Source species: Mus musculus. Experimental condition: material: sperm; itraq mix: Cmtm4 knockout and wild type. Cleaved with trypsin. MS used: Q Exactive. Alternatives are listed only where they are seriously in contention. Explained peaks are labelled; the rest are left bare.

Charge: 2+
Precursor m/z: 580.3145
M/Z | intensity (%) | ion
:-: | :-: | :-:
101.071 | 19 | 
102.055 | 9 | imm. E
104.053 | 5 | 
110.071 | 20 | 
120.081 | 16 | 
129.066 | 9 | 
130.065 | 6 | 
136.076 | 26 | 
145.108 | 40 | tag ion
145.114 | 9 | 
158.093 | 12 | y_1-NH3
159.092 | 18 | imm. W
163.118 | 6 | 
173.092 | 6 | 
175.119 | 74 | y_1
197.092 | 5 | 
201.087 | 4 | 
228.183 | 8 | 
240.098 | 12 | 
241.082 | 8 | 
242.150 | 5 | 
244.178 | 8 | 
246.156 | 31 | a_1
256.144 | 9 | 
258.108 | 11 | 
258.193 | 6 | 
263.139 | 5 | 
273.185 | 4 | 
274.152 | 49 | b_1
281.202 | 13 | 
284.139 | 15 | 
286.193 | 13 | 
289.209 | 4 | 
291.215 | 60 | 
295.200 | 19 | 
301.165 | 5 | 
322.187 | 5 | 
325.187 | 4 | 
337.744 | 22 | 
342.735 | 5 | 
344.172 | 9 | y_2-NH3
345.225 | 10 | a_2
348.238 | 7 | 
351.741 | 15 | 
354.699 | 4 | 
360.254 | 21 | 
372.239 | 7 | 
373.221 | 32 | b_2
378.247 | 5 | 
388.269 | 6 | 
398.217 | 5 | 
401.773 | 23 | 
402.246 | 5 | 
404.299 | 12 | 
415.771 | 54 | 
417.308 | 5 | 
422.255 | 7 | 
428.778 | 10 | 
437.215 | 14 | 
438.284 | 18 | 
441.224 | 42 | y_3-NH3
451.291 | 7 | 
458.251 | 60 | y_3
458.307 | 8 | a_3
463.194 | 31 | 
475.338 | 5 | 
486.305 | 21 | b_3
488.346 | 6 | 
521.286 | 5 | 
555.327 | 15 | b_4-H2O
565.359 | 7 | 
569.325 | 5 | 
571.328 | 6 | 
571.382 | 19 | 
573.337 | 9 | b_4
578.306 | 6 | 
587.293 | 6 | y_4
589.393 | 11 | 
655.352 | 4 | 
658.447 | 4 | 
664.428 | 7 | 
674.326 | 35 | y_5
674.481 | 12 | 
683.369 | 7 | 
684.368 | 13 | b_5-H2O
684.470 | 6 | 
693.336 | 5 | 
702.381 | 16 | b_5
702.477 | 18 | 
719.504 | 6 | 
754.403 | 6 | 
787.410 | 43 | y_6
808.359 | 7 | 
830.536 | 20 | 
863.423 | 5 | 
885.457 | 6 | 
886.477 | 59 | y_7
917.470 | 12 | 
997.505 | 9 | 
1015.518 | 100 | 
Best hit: [+144.1021]-EVLSEPWR
Estimated confidence: 0.99
Modified residues: an iTRAQ 4-plex tag on the N-terminus; Molecular formula: C50[13C]3H82N13[15N]O15; Bonds covered: 6 of 7; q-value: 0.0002; Protein match: Carnitine O-palmitoyltransferase 1, liver isoform (Cpt1a, P97742); Residues: 676-683; Observed mass: 1158.614 Da; Residues the ladder does not order: P6-W7